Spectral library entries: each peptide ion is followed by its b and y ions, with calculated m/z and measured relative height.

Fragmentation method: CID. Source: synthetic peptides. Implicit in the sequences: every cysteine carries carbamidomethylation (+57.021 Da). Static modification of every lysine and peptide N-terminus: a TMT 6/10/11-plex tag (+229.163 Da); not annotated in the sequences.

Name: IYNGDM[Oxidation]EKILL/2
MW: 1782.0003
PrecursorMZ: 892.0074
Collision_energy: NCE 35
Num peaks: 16
343.25 14 b(1)
506.32 8 b(2)
620.36 9 b(3)
677.38 3 b(4)
713.38 32 b(8)^2
715.53 15 y(4)
769.92 51 b(9)^2
792.41 58 b(5)
826.46 100 b(10)^2
844.57 3 y(5)
939.44 1 b(6)
991.61 24 y(6)
1068.49 9 b(7)
1163.65 6 y(8)
1277.70 7 y(9)
1440.76 16 y(10)

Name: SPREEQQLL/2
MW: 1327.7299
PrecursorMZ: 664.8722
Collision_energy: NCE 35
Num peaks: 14
245.19 2 y(2)
317.20 9 b(1)
350.20 3 b(4)^2
414.26 17 b(2)
478.75 14 b(6)^2
542.78 100 b(7)^2
570.36 4 b(3)
599.32 91 b(8)^2
699.40 4 b(4)
828.44 10 b(5)
956.50 7 b(6)
1012.54 24 y(8)
1084.56 10 b(7)
1197.64 1 b(8)

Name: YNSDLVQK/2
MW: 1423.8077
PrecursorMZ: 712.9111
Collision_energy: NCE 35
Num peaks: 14
376.28 73 y(1)
393.23 53 b(1)
504.33 100 y(2)
507.28 48 b(2)
594.31 29 b(3)
603.40 57 y(3)
709.34 16 b(4)
716.49 46 y(4)
822.42 70 b(5)
831.51 31 y(5)
918.55 46 y(6)
921.49 95 b(6)
1032.59 84 y(7)
1049.55 64 b(7)